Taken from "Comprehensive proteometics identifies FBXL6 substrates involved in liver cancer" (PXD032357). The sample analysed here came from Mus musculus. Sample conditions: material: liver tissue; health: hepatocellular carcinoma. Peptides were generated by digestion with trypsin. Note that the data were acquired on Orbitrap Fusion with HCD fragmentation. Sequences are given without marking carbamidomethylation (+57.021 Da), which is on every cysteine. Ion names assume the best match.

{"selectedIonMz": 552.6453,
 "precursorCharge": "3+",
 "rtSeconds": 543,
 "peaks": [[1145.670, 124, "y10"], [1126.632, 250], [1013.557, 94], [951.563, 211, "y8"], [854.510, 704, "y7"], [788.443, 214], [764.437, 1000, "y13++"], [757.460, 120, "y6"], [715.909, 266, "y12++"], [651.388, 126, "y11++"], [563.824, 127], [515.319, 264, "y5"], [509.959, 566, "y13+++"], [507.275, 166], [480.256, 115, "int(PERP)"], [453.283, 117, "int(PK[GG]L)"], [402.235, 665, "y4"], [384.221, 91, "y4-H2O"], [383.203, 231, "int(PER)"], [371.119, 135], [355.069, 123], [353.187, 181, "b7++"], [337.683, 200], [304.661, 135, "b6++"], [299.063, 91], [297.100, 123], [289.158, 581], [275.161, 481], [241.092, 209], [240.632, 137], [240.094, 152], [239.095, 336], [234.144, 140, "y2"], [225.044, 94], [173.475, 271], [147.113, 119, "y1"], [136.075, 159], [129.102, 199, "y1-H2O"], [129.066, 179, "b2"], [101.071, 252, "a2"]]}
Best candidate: GAPERPPPPK[GG]LPASK
Confidence: 99%
PTMs: a diglycine remnant of ubiquitin on K10
Monoisotopic mass: 1654.9155 Da
Intensity explained: 60%
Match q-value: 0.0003
Protein: SH3 domain-containing protein 19 (Sh3d19, Q91X43)